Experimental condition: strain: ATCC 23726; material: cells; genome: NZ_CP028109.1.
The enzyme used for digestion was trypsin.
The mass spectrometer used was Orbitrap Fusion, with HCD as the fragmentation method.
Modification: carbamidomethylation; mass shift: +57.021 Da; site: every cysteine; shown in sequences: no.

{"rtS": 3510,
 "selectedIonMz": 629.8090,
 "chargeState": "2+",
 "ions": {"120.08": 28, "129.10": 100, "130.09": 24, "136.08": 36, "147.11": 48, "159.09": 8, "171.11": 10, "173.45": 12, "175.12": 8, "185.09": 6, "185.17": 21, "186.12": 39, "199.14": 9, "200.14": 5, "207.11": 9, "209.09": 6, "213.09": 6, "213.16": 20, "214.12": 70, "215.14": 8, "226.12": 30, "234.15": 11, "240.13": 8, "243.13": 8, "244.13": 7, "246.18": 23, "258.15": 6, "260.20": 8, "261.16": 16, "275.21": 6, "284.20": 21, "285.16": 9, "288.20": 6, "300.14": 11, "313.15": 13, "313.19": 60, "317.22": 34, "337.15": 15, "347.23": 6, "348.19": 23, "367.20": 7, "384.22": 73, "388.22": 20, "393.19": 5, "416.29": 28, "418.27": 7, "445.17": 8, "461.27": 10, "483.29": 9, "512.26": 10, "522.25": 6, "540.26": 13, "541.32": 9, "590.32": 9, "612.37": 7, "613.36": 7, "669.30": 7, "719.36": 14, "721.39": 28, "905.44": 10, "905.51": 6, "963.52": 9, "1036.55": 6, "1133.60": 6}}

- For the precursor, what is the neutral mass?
  1257.603 Da, from (m/z − 1.00728) × 2.

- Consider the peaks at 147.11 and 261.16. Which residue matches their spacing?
  Spacing 114.05 -> asparagine (N), residue mass 114.04.

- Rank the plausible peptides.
  [Gln->pyro-Glu]-QNKWEEISNK (confidence 99%)

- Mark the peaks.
  y1-H2O: 129.10
y1-NH3: 130.09
y1: 147.11
W immonium: 159.09
y2-NH3: 244.13
y2: 261.16
b3-NH3: 337.15
y3: 348.19
y4: 461.27
a4: 512.26
b4-H2O: 522.25
b4: 540.26
y5: 590.32
b5: 669.30
y6: 719.36
y7: 905.44

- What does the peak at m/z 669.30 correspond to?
  The peak at m/z 669.30 comes from b5, that is, the first 5 residues (QNKWE), charge 1+.

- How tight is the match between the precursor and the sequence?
  Error in ppm: +3.6 (calculated m/z 629.8068).

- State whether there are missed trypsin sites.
  Number missed: 1, directly after K3.

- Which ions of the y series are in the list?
  y1, y2, y3, y4, y5, y6 and y7.